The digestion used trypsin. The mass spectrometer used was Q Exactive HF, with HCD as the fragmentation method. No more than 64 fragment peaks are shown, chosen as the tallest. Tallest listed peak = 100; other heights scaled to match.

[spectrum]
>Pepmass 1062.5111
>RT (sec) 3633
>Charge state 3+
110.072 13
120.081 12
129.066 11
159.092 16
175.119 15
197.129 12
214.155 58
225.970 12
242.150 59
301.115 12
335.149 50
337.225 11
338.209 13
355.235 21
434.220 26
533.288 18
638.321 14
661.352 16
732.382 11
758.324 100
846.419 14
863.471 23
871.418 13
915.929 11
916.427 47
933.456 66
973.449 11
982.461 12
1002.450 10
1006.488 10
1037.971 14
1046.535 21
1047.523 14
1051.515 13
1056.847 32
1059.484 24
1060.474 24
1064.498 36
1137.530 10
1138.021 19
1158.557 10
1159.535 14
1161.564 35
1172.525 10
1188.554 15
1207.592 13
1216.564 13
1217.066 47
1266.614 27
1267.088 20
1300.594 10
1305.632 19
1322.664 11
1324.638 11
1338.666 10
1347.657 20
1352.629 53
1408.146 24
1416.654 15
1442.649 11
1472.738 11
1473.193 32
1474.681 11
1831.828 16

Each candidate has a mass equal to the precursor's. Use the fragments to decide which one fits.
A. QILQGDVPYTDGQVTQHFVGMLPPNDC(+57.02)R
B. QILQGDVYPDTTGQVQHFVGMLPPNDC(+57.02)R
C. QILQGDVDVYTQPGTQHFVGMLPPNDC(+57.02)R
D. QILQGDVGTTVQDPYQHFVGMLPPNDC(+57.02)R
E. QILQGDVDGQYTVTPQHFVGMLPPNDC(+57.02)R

D, which is QILQGDVGTTVQDPYQHFVGMLPPNDC(+57.02)R. A count of matched b and y ions gives 12 for A, 12 for B, 12 for C, 15 for D and 12 for E.

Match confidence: 0.99
What each peak is: Imm-H (110.07), Imm-F (120.08), y1 (175.12), a2 (214.16), b2 (242.15), internal-QGD (301.12), y2 (335.15), b3-H2O (337.23), b3-NH3 (338.21), b3 (355.24), b6-NH3 (638.32), y6 (758.32), y7 (871.42), y15^2 (915.93), y16^2 (973.45), y8 (1002.45), prec-NH3^3 (1056.85), y9 (1059.48), y19^2 (1137.53), y10 (1158.56), y21^2 (1216.56), y11 (1305.63), b13-NH3 (1338.67), y12 (1442.65)